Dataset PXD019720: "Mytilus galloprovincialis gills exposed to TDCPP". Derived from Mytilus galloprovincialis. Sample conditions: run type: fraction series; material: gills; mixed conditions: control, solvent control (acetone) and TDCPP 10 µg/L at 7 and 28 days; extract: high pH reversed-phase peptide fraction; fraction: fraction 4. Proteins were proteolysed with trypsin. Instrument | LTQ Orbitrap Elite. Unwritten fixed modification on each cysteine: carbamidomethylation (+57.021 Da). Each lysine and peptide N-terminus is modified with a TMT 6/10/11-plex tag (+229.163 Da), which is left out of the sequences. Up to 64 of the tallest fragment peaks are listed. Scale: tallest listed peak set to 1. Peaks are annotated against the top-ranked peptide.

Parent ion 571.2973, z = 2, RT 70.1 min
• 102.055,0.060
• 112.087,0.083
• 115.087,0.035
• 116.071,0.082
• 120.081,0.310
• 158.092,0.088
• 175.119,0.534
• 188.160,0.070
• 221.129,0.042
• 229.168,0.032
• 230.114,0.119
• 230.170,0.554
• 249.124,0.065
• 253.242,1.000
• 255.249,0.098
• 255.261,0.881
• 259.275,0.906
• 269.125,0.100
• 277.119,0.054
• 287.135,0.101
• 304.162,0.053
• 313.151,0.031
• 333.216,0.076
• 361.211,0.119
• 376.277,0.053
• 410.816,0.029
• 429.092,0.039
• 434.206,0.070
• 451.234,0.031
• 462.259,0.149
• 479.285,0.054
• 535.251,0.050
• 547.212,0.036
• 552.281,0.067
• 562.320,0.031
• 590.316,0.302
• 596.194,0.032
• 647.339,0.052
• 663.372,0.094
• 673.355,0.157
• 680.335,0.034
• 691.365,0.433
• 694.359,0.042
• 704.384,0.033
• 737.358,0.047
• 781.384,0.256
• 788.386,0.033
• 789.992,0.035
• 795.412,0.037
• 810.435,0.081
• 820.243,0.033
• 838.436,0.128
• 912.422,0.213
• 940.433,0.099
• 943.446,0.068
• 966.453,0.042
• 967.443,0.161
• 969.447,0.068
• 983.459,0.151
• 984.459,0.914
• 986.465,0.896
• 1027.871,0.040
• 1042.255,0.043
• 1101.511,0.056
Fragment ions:
| m/z | ion |
|---|---|
| 102.055 | Imm-E |
| 112.087 | Imm-R-NH3 |
| 120.081 | Imm-F |
| 158.092 | y1-NH3 |
| 175.119 | y1 |
| 230.170 | cleaved tag |
| 287.135 | y2-NH3 |
| 304.162 | y2 |
| 333.216 | a1 |
| 361.211 | b1 |
| 434.206 | y3-NH3 |
| 451.234 | y3 |
| 462.259 | b2 |
| 535.251 | y4-NH3 |
| 552.281 | y4 |
| 562.320 | a3 |
| 590.316 | b3 |
| 663.372 | a4 |
| 673.355 | b4-H2O |
| 680.335 | y5 |
| 691.365 | b4 |
| 781.384 | y6 |
| 810.435 | a5 |
| 838.436 | b5 |
Possible sequences:
1) MTQTFER, 0.99
Mods: only the fixed ones
Chemical formula: C46[13C]4H81N12[15N]O15S
Bonds covered: 6 of 6
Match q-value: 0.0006
Residues whose order the peaks leave open: none